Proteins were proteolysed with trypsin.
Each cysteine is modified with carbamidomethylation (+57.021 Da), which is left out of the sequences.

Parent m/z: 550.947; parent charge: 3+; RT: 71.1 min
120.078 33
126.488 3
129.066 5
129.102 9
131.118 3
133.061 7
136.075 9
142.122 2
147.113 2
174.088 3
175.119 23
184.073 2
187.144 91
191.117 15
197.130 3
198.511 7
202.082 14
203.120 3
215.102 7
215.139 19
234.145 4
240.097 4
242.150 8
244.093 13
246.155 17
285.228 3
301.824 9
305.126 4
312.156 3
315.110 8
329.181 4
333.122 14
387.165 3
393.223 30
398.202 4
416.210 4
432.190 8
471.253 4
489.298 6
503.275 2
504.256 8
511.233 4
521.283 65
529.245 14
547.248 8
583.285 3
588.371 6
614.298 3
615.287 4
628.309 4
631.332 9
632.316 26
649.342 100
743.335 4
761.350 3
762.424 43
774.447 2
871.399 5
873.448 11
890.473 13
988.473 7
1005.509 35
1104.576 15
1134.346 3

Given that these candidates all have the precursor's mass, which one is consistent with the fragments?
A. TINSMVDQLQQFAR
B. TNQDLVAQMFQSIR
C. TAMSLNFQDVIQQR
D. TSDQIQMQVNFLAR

Chosen: A (TINSMVDQLQQFAR).

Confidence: firm
Ions assigned: 175.119 [y1], 246.155 [y2], 393.223 [y3], 521.283 [y4], 649.342 [y5], 762.424 [y6], 890.473 [y7], 1005.509 [y8], 1104.576 [y9], 215.139 [b2], 329.181 [b3], 416.210 [b4], 547.248 [b5], 761.350 [b7], 504.256 [y4-NH3], 632.316 [y5-NH3], 873.448 [y7-NH3], 988.473 [y8-NH3], 197.130 [b2-H2O], 312.156 [b3-NH3], 398.202 [b4-H2O], 529.245 [b5-H2O], 628.309 [b6-H2O], 743.335 [b7-H2O], 871.399 [b8-H2O], 187.144 [a2], 174.088 [int NS-CO], 184.073 [int NS-H2O], 202.082 [int NS], 215.102 [int VD], 242.150 [int QL], 244.093 [int DQ], 315.110 [int NSM-H2O], 333.122 [int NSM], 432.190 [int NSMV]